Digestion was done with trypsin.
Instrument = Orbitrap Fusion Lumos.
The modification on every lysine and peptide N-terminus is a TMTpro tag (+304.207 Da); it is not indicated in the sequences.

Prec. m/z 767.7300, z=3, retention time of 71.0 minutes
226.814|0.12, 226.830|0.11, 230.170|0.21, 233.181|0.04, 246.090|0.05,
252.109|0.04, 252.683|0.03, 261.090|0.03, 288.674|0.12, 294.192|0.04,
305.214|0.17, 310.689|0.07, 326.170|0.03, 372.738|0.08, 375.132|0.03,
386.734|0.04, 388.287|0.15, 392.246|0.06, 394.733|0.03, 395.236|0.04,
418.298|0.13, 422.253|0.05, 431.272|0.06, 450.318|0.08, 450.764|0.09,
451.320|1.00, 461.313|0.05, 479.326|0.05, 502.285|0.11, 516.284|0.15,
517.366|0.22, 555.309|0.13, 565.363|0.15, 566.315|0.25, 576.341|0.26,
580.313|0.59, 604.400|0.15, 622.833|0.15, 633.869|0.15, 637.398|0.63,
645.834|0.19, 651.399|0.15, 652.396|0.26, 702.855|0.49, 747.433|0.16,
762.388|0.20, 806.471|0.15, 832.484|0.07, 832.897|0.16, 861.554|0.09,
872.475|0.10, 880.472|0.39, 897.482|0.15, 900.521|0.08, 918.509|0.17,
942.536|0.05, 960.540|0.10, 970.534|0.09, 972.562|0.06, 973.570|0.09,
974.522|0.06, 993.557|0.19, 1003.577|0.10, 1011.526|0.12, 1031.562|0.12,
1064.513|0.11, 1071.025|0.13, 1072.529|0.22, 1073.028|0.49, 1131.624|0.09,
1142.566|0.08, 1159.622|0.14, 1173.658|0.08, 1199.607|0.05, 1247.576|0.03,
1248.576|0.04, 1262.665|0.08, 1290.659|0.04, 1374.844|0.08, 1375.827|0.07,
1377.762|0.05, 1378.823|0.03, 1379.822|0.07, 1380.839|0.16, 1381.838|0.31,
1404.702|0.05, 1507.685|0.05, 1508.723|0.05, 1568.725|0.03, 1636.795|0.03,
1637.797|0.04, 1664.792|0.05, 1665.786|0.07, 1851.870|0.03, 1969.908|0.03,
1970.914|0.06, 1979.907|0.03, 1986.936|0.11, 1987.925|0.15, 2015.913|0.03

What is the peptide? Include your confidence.
- RDPVAGMQMNMEWK (prob. 0.99)

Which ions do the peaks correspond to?
288.674  b2²⁺
305.214  tag ion
310.689  y2-NH3²⁺
375.132  internal NME
386.734  b4²⁺
422.253  b5²⁺
450.764  b6²⁺
451.320  y1
461.313  b1
516.284  b7²⁺
576.341  b2
580.313  b8²⁺
637.398  y2
645.834  b9²⁺
702.855  b10²⁺
832.897  b12²⁺
897.482  y4
900.521  b6
1011.526  y5
1031.562  b7
1131.624  a8
1142.566  y6
1159.622  b8
1262.665  a9
1290.659  b9
1404.702  b10
1636.795  a12
1637.797  a12 13C
1664.792  b12
1665.786  b12 13C

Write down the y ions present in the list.
y1, y2, y4, y5 and y6.

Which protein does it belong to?
Uncharacterized protein (Bd1103, Q6MNX4), residues 207 to 220.

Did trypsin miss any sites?
1, located after R1.